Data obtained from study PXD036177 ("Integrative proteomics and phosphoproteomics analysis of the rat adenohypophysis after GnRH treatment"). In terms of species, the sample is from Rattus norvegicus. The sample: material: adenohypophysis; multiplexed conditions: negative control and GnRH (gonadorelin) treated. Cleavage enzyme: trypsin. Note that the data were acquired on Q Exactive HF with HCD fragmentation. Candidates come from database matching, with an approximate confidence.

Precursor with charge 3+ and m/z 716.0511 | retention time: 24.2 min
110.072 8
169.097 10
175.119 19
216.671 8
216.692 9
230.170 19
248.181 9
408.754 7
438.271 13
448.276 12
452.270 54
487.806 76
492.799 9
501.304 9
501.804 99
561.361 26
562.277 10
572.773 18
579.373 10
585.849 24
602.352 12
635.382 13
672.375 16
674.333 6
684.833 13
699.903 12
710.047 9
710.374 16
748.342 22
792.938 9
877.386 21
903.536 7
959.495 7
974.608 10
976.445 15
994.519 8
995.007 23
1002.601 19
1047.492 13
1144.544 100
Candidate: (tmt)-DK(tmt)NSVPAVEGEQAGMR (99%)
Chemical formula: C84[13C]8H154N24[15N]2O30S
Calculated mass: 2145.1254 Da
Precursor error: +2.8 ppm
Explained intensity: 67%
Bond coverage: 9 of 15
Source protein: Golgin B1 (Golgb1, G3V6A8)
Observed mass: 2145.131 Da
Ion assignments: {"y11": 1144.544, "b5(2+)": 501.804, "b4(2+)": 452.270, "b7(2+)": 585.849, "y7": 748.342, "y8": 877.386, "y1": 175.119, "tag ion": 230.170, "b5": 1002.601, "y11(2+)": 572.773, "precursor-17(3+)": 710.374, "y9": 976.445, "y10": 1047.492, "b8(2+)": 635.382, "b9(2+)": 699.903, "a5": 974.608, "y5": 562.277, "int PA": 169.097, "precursor-18(3+)": 710.047, "b5-18(2+)": 492.799, "b11(2+)": 792.938, "b4": 903.536, "b3(2+)": 408.754}